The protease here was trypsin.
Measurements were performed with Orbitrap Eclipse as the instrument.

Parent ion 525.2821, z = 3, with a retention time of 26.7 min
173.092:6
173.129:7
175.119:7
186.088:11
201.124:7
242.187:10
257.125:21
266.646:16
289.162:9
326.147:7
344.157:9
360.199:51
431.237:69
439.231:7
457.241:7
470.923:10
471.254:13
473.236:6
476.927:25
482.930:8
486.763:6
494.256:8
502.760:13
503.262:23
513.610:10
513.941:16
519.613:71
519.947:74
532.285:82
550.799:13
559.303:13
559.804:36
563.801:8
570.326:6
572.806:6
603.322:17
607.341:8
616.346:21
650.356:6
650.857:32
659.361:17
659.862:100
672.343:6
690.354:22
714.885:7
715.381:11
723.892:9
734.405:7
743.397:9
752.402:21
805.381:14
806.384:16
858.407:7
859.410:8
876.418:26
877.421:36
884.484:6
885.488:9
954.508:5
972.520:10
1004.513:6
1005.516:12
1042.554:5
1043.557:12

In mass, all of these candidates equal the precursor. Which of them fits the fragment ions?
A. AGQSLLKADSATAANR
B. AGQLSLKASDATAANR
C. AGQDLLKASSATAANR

A, sequence AGQSLLKADSATAANR.

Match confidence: 99%
Ions assigned:
175.12 → y1
289.16 → y2
360.20 → y3
431.24 → y4
532.29 → y5
266.65 → y5(2+)
603.32 → y6
690.35 → y7
805.38 → y8
876.42 → y9
1004.51 → y10
502.76 → y10(2+)
559.30 → y11(2+)
659.36 → y13(2+)
257.13 → b3
344.16 → b4
457.24 → b5
570.33 → b6
884.48 → b9
1042.55 → b11
672.34 → y7-18
858.41 → y9-18
650.36 → y13-18(2+)
326.15 → b4-18
439.23 → b5-18
173.09 → internal AT
173.13 → internal SL-28
186.09 → internal GQ
201.12 → internal SL
242.19 → internal LK